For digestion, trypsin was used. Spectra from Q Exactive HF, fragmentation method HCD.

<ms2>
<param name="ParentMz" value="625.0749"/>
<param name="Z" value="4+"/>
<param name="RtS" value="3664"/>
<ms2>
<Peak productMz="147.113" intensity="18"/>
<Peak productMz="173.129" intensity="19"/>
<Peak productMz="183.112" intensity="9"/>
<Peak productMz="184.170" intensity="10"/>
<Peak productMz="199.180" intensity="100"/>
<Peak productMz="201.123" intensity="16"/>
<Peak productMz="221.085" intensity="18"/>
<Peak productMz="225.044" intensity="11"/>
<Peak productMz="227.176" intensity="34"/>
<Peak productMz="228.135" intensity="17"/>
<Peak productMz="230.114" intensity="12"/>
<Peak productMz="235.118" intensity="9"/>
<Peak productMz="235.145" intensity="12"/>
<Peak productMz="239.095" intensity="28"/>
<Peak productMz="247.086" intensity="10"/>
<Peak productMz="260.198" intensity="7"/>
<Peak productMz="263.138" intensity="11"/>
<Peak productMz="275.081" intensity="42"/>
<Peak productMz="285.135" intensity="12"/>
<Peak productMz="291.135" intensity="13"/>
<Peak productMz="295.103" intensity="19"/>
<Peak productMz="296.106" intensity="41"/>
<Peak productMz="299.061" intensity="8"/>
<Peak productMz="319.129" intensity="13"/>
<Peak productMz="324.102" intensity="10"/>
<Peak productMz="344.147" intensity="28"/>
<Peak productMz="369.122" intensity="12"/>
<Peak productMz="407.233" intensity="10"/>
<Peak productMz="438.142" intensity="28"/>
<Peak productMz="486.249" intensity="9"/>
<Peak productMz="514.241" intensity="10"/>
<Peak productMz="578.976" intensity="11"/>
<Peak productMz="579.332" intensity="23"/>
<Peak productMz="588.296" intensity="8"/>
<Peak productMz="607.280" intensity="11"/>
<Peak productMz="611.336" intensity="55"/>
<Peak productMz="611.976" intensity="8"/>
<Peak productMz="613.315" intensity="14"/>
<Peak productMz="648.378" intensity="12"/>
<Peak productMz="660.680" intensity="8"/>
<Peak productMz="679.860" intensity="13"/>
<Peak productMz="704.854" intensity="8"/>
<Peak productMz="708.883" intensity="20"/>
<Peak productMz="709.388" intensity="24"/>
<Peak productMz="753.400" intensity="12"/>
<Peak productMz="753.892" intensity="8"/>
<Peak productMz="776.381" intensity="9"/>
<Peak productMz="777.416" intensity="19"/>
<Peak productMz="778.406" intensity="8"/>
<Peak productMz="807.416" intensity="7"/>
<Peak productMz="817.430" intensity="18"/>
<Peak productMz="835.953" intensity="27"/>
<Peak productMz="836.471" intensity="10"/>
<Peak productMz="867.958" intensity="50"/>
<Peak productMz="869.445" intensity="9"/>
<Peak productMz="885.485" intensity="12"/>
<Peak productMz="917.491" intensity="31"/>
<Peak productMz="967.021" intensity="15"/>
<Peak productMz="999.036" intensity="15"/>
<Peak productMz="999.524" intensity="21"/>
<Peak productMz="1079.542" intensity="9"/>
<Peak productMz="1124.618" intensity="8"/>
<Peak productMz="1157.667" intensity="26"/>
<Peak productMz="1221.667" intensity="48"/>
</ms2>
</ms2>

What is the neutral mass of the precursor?
The calculation (m/z − 1.00728) × 4 returns 2496.270 Da.

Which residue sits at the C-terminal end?
K (lysine).

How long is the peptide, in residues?
Residues: 20.

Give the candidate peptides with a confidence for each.
ILNC[Carbamidomethyl]YVTQFHPPHIEIQM[Oxidation]LK
Est. probability: 0.99

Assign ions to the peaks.
147.11 → y1
199.18 → a2
227.18 → b2
260.20 → y2
407.23 → y3
438.14 → NC[Carbamidomethyl]Y internal
514.24 → TQFH internal
578.98 → y14^3+
611.34 → y10^2+
648.38 → y5
679.86 → y11^2+
753.40 → y12^2+
777.42 → y6
817.43 → y13^2+
835.95 → y14-CH4SO^2+
867.96 → y14^2+
885.49 → y15-CH4SO^2+
917.49 → y15^2+
967.02 → y16-CH4SO^2+
999.04 → y16^2+
1124.62 → y9
1157.67 → y10-CH4SO
1221.67 → y10

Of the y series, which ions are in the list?
y1, y2, y3, y5, y6, y9, y10, y11, y12, y13, y14, y15 and y16.

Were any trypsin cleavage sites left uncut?
Missed cleavages: none.

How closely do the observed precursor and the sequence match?
m/z calculated: 625.0737. Resulting error: +1.9 ppm.